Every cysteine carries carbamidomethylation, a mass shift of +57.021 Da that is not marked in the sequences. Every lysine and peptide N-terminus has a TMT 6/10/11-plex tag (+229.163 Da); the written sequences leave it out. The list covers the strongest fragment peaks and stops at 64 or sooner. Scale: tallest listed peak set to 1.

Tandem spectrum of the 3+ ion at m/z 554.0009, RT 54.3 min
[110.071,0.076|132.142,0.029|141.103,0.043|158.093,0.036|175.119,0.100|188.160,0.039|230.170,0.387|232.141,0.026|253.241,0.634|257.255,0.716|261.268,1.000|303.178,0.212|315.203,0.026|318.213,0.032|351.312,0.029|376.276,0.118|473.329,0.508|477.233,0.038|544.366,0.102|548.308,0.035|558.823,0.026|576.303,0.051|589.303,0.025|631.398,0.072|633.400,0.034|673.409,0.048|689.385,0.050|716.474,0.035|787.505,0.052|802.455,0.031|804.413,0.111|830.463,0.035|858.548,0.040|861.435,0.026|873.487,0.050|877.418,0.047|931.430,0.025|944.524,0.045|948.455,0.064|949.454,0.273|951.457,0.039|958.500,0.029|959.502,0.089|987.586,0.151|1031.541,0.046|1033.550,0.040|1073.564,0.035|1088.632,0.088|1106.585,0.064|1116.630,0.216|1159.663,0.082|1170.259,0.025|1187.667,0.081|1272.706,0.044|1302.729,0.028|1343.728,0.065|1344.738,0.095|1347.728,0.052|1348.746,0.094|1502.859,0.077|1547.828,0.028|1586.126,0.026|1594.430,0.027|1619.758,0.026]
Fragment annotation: {"y1 +K": 376.276, "y2 +P": 473.329, "y3 +A": 544.366, "y4 +E": 673.409, "y5 +E": 802.455, "y6 +A": 873.487, "y7 +A": 944.524, "y8 +E": 1073.564, "b2 +KE": 716.474, "b3 +A": 787.505, "b4 +A": 858.548, "b5 +E": 987.586, "b6 +E": 1116.630, "b6++": 558.823, "b7 +A": 1187.667, "a6": 1088.632, "cleaved tag": 230.170}
Putative peptide: KEAAEEAPK (0.99)
Mods: only the fixed ones | Chemical formula: C65[13C]12H129N14[15N]3O22 | Monoisotopic mass: 1658.9812 Da | Mass error: -0.2 ppm | Explained intensity: 29% | Cleavages seen: 8 of 8 | Protein match: Poly [ADP-ribose] polymerase (MGAL_10B072802, A0A8B6CNC1) | Protein positions: 20-28 | Protein's organism: Mytilus galloprovincialis | Precursor neutral mass: 1658.981 Da | Order not fixed by the main ion series: none
Probable co-eluting peptide: SCVIDGAR (2+), giving y1 175.119, y3 303.178, b2 477.233, b3 576.303, b4 689.385, b5 804.413, b6 861.435

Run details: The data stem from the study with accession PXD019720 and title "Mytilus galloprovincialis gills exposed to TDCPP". In terms of species, the sample is from Mytilus galloprovincialis. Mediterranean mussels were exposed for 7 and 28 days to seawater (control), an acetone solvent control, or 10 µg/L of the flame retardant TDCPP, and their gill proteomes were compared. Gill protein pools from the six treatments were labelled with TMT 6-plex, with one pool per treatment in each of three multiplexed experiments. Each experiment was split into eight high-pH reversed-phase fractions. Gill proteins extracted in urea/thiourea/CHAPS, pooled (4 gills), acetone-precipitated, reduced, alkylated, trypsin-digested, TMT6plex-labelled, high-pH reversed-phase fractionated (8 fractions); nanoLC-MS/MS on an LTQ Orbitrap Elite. Conditions of this sample: run type: fraction series; material: gills; mixed conditions: control, solvent control (acetone) and TDCPP 10 µg/L at 7 and 28 days; extract: high pH reversed-phase peptide fraction; fraction: fraction 3. The enzyme used for digestion was trypsin. Data acquired on LTQ Orbitrap Elite.